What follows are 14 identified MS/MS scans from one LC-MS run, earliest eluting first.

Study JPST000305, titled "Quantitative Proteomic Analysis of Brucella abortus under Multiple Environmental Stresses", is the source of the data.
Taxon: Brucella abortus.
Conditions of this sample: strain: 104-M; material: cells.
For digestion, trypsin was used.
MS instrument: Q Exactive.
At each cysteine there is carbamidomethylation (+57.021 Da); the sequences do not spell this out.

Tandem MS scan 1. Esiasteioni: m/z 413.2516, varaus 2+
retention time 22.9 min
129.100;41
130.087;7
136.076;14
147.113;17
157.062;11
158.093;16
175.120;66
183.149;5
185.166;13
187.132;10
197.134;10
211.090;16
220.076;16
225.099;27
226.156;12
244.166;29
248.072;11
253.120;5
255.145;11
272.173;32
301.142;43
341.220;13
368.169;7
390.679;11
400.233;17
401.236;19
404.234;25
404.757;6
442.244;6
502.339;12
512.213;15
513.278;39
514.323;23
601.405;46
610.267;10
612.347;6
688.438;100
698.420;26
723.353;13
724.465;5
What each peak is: 158.09 y1-NH3 | 175.12 y1 | 225.10 b2 | 502.34 y4 | 601.41 y5 | 688.44 y6
Call: HSVITIR (95%)

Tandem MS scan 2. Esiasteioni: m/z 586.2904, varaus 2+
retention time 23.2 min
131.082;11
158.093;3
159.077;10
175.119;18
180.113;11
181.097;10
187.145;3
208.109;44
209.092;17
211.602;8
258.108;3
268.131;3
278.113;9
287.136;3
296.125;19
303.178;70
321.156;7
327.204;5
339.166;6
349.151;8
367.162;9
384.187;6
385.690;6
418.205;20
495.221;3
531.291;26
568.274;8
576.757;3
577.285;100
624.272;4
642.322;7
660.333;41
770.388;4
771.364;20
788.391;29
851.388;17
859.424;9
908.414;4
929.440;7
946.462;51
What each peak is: 131.08 internal SA-CO | 158.09 y1-NH3 | 159.08 internal SA | 175.12 y1 | 208.11 b2-H2O | 209.09 b2-NH3 | 258.11 internal QE | 287.14 internal SAQ | 296.13 b3-NH3 | 303.18 y3 | 367.16 b4-NH3 | 384.19 b4 | 385.69 y7-H2O++ | 418.21 y4 | 495.22 b5-NH3 | 531.29 y5 | 577.29 precursor-H2O++ | 642.32 y6-H2O | 660.33 y6 | 770.39 y7-H2O | 771.36 y7-NH3 | 788.39 y7 | 851.39 b8-H2O | 859.42 y8 | 908.41 b9-H2O | 929.44 y9-NH3 | 946.46 y9
Call: QPSAQELDGAR (99%)

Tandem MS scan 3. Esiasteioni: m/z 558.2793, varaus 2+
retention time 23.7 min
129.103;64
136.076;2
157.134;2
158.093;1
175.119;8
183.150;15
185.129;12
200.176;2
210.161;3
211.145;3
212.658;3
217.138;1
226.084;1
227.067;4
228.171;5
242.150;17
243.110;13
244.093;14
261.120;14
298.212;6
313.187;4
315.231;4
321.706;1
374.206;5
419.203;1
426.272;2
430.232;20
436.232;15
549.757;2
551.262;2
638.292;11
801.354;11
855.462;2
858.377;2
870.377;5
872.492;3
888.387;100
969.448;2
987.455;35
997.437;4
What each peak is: 136.08 Y immonium | 158.09 y1-NH3 | 175.12 y1 | 200.18 a2 | 210.16 b2-H2O | 211.15 b2-NH3 | 228.17 b2 | 419.20 y3-NH3 | 436.23 y3 | 551.26 y4 | 638.29 y5 | 801.35 y6 | 870.38 y7-H2O | 888.39 y7 | 969.45 y8-H2O | 987.46 y8
Call: KVSYSDNFR (99%)

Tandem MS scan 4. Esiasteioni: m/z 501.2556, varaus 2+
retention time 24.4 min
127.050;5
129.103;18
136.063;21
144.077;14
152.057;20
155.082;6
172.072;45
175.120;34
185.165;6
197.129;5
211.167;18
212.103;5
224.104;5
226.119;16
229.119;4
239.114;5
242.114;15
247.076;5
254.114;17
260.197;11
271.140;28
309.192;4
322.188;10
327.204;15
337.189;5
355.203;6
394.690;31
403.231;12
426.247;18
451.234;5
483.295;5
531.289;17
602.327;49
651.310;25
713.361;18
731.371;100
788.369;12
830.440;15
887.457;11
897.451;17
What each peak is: 144.08 a2 | 172.07 b2 | 175.12 y1 | 229.12 internal VE | 254.11 b3-NH3 | 271.14 b3 | 403.23 y3 | 531.29 y4 | 602.33 y5 | 713.36 y6-H2O | 731.37 y6 | 830.44 y7 | 887.46 y8
Call: NGVEAQLDR (99%)

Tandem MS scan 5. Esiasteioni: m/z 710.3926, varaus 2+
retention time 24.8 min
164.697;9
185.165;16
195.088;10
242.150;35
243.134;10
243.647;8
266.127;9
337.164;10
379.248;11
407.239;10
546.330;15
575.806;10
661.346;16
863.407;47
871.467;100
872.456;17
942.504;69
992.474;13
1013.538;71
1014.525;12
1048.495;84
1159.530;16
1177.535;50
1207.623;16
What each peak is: 185.17 a2 | 195.09 internal GH | 266.13 internal GHA | 337.16 internal GHAA | 379.25 a4 | 407.24 b4 | 575.81 y10++ | 871.47 y7 | 942.50 y8 | 1013.54 y9 | 1207.62 y11
Call: VIGHAAPQITQER (90%)
Further peaks fit a co-eluting peptide: GAIEGGASDDASLQK/2 at m/z 709.84, with 242.15 b3 | 546.33 y5 | 1048.50 y11 | 1177.54 y12

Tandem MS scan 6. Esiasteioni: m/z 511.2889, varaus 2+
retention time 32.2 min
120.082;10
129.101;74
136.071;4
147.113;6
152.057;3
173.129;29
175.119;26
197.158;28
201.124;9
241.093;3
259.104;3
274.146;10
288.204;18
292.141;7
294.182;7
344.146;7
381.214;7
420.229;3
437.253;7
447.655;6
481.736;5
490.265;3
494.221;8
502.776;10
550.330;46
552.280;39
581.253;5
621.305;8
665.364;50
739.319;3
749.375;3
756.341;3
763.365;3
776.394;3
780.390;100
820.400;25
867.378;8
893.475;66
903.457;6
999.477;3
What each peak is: 175.12 y1 | 344.15 internal IDD | 420.23 y3-NH3 | 437.25 y3 | 502.78 precursor-NH3++ | 665.36 y5 | 763.37 y6-NH3 | 780.39 y6 | 893.48 y7
Call: KIDDLYVR (99%)
Further peaks fit a co-eluting peptide: GPHMASTGQIGNSFK/3 at m/z 511.25, with 147.11 y1 | 292.14 b3 | 294.18 y2 | 381.21 y3 | 494.22 b5 | 552.28 y5 | 581.25 b6 | 739.32 b8 | 867.38 b9

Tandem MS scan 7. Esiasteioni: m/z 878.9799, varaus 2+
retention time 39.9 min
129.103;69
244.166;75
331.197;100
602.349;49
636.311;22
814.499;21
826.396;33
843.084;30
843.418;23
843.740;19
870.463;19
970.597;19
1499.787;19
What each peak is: 129.10 y1-H2O | 244.17 y2 | 331.20 y3 | 602.35 y6 | 814.50 y8 | 870.46 precursor-NH3++ | 970.60 y10 | 1499.79 y16
Call: KETDGGAQGVLVTAVSPK (90%)

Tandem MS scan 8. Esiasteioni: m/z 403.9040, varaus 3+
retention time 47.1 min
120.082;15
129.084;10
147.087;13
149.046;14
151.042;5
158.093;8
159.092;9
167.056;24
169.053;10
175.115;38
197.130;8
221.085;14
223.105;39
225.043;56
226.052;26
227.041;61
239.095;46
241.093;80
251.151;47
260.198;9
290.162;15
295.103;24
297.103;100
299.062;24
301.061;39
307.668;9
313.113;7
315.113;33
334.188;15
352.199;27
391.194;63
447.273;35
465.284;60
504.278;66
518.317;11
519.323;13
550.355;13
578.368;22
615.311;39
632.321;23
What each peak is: 158.09 y1-NH3 | 251.15 b2 | 307.67 y5-H2O++ | 334.19 b3-H2O | 352.20 b3 | 391.19 y3 | 447.27 b4-H2O | 465.28 b4 | 504.28 y4 | 578.37 b5 | 615.31 y5-NH3
Call: HLTLLQLSER (99%)

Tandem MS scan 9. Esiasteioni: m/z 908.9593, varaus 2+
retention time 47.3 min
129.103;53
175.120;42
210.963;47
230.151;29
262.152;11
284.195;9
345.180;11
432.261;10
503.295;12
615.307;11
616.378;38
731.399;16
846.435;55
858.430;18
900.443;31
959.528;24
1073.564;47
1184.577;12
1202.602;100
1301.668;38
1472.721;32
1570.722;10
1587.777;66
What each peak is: 175.12 y1 | 230.15 b2 | 262.15 y2 | 345.18 b3 | 432.26 y4 | 503.30 y5 | 615.31 b6 | 616.38 y6 | 731.40 y7 | 846.44 y8 | 858.43 y16++ | 900.44 precursor-NH3++ | 959.53 y9 | 1073.56 y10 | 1184.58 y11-H2O | 1202.60 y11 | 1301.67 y12 | 1472.72 y14 | 1570.72 y15-NH3 | 1587.78 y15
Call: TKDGNVENIDDLAGLSR (99%)

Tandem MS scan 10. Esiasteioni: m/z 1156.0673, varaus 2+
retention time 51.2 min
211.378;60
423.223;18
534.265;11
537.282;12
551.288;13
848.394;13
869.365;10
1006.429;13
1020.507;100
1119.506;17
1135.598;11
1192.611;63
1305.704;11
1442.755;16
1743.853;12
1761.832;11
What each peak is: 423.22 y3 | 551.29 y4 | 869.37 b9 | 1006.43 b10 | 1020.51 y19++ | 1119.51 b11 | 1135.60 y10 | 1192.61 y11 | 1305.70 y12 | 1442.76 y13 | 1743.85 y16
Call: VGDPAQEGDHIGPLSSSIQFEK (90%)

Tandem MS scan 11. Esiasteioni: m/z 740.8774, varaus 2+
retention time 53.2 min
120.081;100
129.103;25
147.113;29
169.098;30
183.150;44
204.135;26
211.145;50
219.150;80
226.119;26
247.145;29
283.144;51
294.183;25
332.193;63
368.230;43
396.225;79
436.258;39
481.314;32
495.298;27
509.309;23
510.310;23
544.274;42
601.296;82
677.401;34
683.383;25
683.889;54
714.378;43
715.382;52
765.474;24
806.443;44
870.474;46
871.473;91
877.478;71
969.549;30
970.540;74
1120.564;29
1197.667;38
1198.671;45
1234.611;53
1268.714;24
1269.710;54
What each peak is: 120.08 F immonium | 129.10 y1-H2O | 147.11 y1 | 219.15 a2 | 247.15 b2 | 294.18 y2 | 436.26 y4 | 677.40 y6 | 806.44 y7 | 877.48 y8 | 1120.56 y10 | 1234.61 y11
Call: VFNDQAELQAAFK (99%)

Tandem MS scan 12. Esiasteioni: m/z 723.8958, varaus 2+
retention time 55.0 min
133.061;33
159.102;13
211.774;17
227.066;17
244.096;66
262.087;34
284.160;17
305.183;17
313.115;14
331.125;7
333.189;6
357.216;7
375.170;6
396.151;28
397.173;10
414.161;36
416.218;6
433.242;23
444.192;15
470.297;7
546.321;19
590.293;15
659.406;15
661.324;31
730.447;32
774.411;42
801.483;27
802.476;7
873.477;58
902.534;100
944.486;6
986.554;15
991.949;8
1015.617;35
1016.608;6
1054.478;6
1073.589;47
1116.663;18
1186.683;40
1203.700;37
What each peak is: 227.07 b2-NH3 | 244.10 b2 | 305.18 y3 | 313.12 b3-H2O | 331.13 b3 | 357.22 y7-NH3++ | 414.16 b4-H2O | 416.22 y4-NH3 | 433.24 y4 | 546.32 y5 | 659.41 y6 | 730.45 y7 | 801.48 y8 | 902.53 y9 | 1015.62 y10 | 1116.66 y11 | 1186.68 y12-NH3 | 1203.70 y12
Call: DQSTITAALIQSAK (99%)
Further peaks fit a co-eluting peptide: TCLSIVLAAGEGTR/2 at m/z 724.38, with 262.09 b2 | 333.19 y3 | 375.17 b3 | 590.29 y6 | 661.32 y7 | 774.41 y8 | 873.48 y9

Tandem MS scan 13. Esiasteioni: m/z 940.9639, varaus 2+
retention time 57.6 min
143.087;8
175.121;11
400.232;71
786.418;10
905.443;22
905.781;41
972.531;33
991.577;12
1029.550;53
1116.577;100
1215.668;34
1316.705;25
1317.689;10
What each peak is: 175.12 y1 | 400.23 y4 | 905.44 y19++ | 972.53 y10 | 1029.55 y11 | 1116.58 y12 | 1215.67 y13 | 1316.71 y14
Call: AGSDSFTVSGPFASGIPAGR (90%)

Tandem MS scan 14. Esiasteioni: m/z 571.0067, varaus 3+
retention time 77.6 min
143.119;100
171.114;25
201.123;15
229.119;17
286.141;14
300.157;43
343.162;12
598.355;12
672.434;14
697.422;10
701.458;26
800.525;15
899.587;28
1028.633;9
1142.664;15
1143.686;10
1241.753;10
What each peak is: 143.12 a2 | 171.11 b2 | 201.12 internal ID-CO | 229.12 internal ID | 286.14 b3 | 300.16 internal DLA | 343.16 internal VNE | 701.46 y6 | 800.53 y7 | 899.59 y8 | 1028.63 y9 | 1142.66 y10 | 1241.75 y11
Call: GIDLAVNEVVAELLKK (99%)